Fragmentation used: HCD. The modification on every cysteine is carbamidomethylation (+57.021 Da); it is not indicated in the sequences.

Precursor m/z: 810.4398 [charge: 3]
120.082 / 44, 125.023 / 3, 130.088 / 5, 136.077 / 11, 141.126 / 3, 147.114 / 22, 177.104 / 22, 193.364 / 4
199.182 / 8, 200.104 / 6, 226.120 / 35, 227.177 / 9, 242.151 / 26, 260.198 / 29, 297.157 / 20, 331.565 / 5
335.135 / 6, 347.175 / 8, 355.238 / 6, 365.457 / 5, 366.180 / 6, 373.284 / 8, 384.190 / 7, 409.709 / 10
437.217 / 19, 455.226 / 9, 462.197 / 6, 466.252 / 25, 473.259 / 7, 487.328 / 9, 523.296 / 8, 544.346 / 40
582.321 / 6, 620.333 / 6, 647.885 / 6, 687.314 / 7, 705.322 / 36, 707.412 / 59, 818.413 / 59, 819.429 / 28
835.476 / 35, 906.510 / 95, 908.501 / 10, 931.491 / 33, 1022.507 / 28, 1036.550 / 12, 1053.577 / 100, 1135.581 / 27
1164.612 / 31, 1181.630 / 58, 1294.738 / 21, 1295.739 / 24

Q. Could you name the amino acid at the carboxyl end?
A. Lysine, written K.

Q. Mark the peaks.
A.
147.11,y1
260.20,y2
373.28,y3
487.33,y4
544.35,y5
707.41,y6
835.48,y7
906.51,y8
1053.58,y9
1181.63,y10
1294.74,y11
1022.51,b10
1135.58,b11
130.09,y1-NH3
1036.55,y9-NH3
1164.61,y10-NH3
177.10,a2
199.18,internal-IL-CO
200.10,internal-QA
226.12,internal-PQ
227.18,internal-IL
242.15,internal-LQ
297.16,internal-PQA
335.14,internal-YGN
347.18,internal-QFA
355.24,internal-LLQ
384.19,internal-PQAS
455.23,internal-PQASA
120.08,Imm-F
136.08,Imm-Y
1295.74,y11 iso1

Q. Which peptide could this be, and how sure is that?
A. GFPQASASYILLQFAQYGNILK - 99%